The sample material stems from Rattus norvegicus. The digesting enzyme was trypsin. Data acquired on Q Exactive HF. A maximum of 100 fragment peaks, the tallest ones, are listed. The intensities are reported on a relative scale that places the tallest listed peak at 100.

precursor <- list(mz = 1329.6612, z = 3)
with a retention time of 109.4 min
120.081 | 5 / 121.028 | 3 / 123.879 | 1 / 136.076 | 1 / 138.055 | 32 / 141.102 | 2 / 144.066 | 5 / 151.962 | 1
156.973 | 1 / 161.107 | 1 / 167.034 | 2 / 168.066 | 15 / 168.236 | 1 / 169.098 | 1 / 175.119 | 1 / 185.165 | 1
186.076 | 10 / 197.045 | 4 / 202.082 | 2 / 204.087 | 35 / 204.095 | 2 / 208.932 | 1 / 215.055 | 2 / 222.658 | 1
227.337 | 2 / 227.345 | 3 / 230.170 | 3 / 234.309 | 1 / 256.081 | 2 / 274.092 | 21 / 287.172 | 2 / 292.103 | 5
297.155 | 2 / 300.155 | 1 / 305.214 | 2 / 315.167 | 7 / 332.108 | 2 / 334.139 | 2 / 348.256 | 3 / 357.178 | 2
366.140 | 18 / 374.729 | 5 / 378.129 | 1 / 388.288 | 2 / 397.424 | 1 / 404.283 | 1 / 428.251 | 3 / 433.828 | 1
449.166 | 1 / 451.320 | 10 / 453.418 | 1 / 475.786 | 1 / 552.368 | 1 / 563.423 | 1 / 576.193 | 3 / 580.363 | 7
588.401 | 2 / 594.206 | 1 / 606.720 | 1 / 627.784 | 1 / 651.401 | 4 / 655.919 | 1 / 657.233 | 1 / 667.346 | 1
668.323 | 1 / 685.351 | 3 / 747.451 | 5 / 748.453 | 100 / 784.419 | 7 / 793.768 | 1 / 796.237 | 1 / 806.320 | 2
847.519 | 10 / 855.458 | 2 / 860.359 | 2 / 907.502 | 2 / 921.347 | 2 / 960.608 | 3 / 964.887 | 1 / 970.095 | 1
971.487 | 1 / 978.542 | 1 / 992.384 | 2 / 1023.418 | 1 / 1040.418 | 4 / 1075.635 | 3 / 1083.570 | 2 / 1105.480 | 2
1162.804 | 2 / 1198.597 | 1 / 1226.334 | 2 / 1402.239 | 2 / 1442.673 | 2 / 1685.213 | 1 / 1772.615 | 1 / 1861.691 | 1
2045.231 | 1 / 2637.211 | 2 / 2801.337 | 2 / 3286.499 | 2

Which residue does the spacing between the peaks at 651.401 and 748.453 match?
The interval measures 97.052 and matches proline (P), residue mass 97.053.

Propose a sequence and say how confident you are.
{"NSLIEQVADLDDEFADLVLGEFSEDFDLVPAEK[TMTpro]": 0.99}

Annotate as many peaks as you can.
451.32 y1, 580.36 y2, 651.40 y3, 748.45 y4, 374.73 y4^2, 847.52 y5, 960.61 y6, 1075.64 y7, 202.08 b2, 315.17 b3, 428.25 b4, 685.35 b6, 784.42 b7, 855.46 b8, 1083.57 b10, 1198.60 b11, 1442.67 b13, 297.16 b3-H2O, 667.35 b6-H2O, 668.32 b6-NH3, 287.17 a3, 141.10 internal-PA-CO, 169.10 internal-PA, 300.16 internal-ADL, 332.11 internal-SED, 334.14 internal-FAD, 357.18 internal-EQV, 378.13 internal-DFD, 120.08 Imm-F, 305.21 intact tag

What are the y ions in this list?
y1, y2, y3, y4, y5, y6 and y7.

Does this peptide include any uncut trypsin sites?
Zero missed sites.

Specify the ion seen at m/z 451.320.
Peak at m/z 451.320, assigned y1: the last residue (K), charge 1+.